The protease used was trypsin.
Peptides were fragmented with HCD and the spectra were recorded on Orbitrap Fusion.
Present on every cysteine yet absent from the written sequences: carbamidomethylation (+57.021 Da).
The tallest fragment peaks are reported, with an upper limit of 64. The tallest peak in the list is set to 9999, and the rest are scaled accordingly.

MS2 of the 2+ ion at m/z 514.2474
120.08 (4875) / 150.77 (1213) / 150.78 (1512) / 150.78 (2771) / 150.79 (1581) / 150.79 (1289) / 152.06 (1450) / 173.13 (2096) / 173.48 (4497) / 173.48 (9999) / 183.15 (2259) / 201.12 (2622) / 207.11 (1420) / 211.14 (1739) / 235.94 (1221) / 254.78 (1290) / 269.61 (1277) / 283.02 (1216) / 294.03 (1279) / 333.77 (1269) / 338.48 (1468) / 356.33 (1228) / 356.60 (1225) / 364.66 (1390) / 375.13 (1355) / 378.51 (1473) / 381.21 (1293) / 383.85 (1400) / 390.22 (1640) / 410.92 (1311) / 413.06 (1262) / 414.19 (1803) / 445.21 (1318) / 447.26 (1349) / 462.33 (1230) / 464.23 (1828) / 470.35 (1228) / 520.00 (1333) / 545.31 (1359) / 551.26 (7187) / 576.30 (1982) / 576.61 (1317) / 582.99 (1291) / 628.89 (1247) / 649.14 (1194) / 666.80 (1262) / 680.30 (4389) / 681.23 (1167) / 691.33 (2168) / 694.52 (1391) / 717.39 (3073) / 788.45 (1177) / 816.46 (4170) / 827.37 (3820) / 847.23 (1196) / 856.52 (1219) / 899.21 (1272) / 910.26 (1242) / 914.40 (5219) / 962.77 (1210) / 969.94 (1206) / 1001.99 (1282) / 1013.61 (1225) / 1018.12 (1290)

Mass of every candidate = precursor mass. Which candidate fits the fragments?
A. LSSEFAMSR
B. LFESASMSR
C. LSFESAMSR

C fits best. Matches (b and y ions) = 5 for A, 2 for B and 7 for C.

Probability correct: 99%
Annotation:
y5	551.26
y8	914.40
F immonium	120.08
y6	680.30
y7	827.37
b2	201.12
a2	173.13
y4	464.23
y7^2+	414.19